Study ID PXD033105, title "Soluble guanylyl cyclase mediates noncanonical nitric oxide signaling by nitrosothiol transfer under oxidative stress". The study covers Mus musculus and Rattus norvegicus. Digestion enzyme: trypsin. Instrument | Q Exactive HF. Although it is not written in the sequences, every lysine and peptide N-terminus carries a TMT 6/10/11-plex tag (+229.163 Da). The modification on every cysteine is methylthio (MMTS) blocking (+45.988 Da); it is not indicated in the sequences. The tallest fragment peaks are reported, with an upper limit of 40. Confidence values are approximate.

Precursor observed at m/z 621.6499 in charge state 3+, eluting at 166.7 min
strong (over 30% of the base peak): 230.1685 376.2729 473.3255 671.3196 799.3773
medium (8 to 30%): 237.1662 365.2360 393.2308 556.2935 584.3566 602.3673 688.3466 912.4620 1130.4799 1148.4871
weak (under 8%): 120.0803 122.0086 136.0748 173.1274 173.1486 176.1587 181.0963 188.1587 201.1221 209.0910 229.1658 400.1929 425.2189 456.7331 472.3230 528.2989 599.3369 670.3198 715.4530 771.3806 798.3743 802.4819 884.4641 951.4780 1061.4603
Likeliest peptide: YYDQICSIEPK (confidence 99%)
Mods: only the fixed ones
Calculated mass: 1861.9360 Da
Precursor mass error: -4.4 ppm
Share of listed intensity explained: 88%
Bond coverage: 10 of 10
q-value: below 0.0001
Order not fixed by the main ion series: none
Interpreted peaks: y1 +K = 376.2729, y2 +P = 473.3255, y2++ = 237.1662, y3 +E = 602.3673, y4 +I = 715.4530, y5 +S = 802.4819, y6 +C = 951.4780, b1 +Y = 393.2308, b2 +Y = 556.2935, b3 +D = 671.3196, b4 +Q = 799.3773, b5 +I = 912.4620, b6 +C = 1061.4603, b7 +S = 1148.4871, y3-H2O = 584.3566, b7-H2O = 1130.4799, a1 = 365.2360, a2 = 528.2989, a4 = 771.3806, a5 = 884.4641, internal-SI-CO = 173.1274, internal-SI = 201.1221, immonium Y = 136.0748, tag ion = 230.1685